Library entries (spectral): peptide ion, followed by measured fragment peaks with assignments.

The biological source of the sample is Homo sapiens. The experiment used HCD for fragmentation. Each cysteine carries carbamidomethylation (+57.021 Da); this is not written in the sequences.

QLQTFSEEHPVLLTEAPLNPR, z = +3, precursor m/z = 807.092
110.071:4 [imm(H)]
123.375:2
127.271:2
129.066:5
139.709:2
141.065:2
151.337:2
155.081:2
169.133:5 [PV-CO internal]
175.119:2 [y1]
185.650:2
196.145:11
197.129:29 [PV internal]
204.135:2
213.088:3 [TE-H2O internal]
214.155:32 [a2]
224.140:17 [b2-H2O]
225.123:7 [b2-NH3]
231.098:3 [TE internal]
242.150:15 [b2]
262.488:2
272.172:15 [y2]
293.442:3
302.135:3 [TEA internal]
310.214:6 [PVL internal]
318.177:6
352.202:4 [b3-H2O]
353.183:27 [b3-NH3]
370.208:6 [b3]
409.209:3
431.263:12
436.220:33
454.233:18 [b4-NH3]
483.188:4
486.260:4
506.223:4
530.329:6
583.290:17
596.351:100 [y5]
660.893:5
667.390:48 [y6]
756.997:4
792.391:5
796.434:34 [y7]
862.410:4
889.540:4
897.479:41 [y8]
901.487:4 [y16++]
901.984:5 [y16++ iso1]
902.500:5
939.455:4
947.947:4
1010.557:25 [y9]
1012.578:5
1025.541:5 [y18++]
1081.552:5
1082.485:5 [b9-H2O]
1123.650:16 [y10]
1202.561:4
1279.599:5 [b11-NH3]
1319.761:17 [y12]
1392.686:4 [b12-NH3]
1444.583:4
1555.321:4
1762.199:4
1936.882:4
2004.107:4
Confidence in the match: very strong, 99%